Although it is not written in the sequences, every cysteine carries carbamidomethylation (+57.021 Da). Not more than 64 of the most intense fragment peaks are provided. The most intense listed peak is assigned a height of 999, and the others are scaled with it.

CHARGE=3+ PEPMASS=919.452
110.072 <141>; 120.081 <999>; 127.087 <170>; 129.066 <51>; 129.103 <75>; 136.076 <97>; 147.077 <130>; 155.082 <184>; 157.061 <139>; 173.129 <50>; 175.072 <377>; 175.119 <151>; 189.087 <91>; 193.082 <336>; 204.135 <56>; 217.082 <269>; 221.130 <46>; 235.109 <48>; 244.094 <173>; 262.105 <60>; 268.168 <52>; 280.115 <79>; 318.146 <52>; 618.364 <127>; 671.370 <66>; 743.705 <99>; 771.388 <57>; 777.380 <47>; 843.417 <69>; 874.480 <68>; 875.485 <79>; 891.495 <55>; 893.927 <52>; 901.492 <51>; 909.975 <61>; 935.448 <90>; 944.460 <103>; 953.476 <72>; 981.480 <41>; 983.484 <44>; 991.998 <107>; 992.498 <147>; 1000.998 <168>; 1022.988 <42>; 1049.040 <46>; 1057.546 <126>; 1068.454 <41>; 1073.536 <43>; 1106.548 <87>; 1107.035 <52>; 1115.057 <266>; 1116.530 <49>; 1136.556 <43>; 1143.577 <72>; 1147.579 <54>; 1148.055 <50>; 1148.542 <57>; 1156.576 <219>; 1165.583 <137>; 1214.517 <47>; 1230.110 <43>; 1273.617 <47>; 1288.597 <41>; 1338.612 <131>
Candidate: GPLNNW(+31.99)ATHLSDPLHTTIIDTFSSS
Est. probability: 80%
Competing matches: none found
Precursor neutral mass: 2755.334 Da
Fragment annotation: 110.072 is immonium H; 120.081 is immonium F; 127.087 is a2; 155.082 is b2; 175.072 is y2-H2O; 189.087 is int DT-CO; 193.082 is y2; 217.082 is int DT; 235.109 is int FS; 262.105 is y3-H2O; 268.168 is b3; 280.115 is y3; 843.417 is b15++; 893.927 is b16++; 935.448 is b17-H2O++; 944.460 is b17++; 991.998 is b18-H2O++; 992.498 is b18-NH3++; 1000.998 is b18++; 1049.040 is b19-NH3++; 1057.546 is b19++; 1106.548 is b20-NH3++; 1115.057 is b20++; 1136.556 is b10; 1156.576 is b21-H2O++; 1165.583 is b21++; 1230.110 is b22-H2O++; 1273.617 is b23-H2O++; 1338.612 is b12

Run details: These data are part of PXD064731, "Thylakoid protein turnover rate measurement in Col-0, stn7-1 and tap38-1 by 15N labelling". Source organism: Arabidopsis thaliana. Experimental condition: strain: Col-0; genotype: wild type; treatment: 15N metabolic labelling. Digest: trypsin. Recorded with HCD fragmentation (instrument: Orbitrap Exploris 240).